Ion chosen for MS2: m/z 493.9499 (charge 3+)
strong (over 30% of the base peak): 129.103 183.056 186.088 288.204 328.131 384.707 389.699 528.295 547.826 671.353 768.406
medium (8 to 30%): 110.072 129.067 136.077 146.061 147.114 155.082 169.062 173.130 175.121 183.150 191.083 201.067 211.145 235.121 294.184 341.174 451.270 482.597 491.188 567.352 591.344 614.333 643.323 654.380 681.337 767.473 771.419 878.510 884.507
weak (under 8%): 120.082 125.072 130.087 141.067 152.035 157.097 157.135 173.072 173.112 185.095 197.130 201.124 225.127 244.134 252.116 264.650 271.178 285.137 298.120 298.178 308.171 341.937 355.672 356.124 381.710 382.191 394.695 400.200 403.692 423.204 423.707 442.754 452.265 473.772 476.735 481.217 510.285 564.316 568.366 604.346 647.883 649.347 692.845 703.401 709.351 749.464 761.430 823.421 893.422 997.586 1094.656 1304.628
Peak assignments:
y1: 147.11
y2: 294.18
y4: 528.30
y4^2+: 264.65
y5: 643.32
y6: 771.42
y7: 884.51
y7^2+: 442.75
y8: 997.59
y9: 1094.66
y9^2+: 547.83
y10^2+: 591.34
y11^2+: 647.88
b2: 186.09
y1-18: 129.10
y1-17: 130.09
y4-18: 510.29
y12-17^2+: 703.40
b2-17: 169.06
a3: 271.18
int LSP: 298.18
int PHF: 382.19
int PLLKD: 567.35
immonium H: 110.07
immonium F: 120.08
Assignment: GQLSPLLKDPHFK - 0.99
Modifications: none
Backbone bonds with an ion: 10 of 12
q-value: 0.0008
Cleavage: one end was not made by the enzyme
Order not shown by the fragments: G1-Q2, P10-H11

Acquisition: The sample comes from Desulfofundulus sp. TPOSR. Conditions of this sample: strain: TPOSR (DSM 110707); genome: GCF_011393055.1; material: cells; treatment: lactate (20 mM) as electron donor; time: mid-exponential phase. Cleavage enzyme: trypsin. The spectra come from Orbitrap Exploris 480, and fragmentation was by HCD.